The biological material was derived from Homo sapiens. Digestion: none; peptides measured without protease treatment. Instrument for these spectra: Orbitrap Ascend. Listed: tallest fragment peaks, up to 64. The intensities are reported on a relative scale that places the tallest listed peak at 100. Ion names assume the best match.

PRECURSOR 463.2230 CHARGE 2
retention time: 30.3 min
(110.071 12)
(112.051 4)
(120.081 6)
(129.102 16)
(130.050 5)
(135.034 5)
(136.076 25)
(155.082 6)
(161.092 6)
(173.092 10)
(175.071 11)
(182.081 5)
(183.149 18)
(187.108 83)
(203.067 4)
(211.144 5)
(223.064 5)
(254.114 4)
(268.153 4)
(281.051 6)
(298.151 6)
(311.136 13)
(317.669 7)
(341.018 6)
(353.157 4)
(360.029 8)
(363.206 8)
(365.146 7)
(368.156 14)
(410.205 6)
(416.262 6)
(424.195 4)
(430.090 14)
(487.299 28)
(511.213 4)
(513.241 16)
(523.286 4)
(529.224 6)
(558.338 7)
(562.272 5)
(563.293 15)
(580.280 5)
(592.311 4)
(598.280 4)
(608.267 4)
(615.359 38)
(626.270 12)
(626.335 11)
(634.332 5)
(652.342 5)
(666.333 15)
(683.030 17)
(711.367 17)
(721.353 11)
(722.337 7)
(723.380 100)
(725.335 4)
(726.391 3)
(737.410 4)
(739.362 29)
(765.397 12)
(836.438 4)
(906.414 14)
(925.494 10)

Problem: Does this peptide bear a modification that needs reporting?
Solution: Nope.

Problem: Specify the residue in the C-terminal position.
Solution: A, alanine.

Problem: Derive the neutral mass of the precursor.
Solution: A neutral mass of 924.431 Da follows from (m/z − 1.00728) × 2.

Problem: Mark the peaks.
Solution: 161.092 y2 +AA, 298.151 y3 +H, 513.241 y5 +NT, 723.380 y7 +PL, 203.067 b2 +DS, 175.071 a2, 353.157 int. NTH, 424.195 int. NTHA, 563.293 int. PLNTH, 634.332 int. PLNTHA, 110.071 imm. H

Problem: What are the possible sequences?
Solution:
1) DSPLNTHAA	99%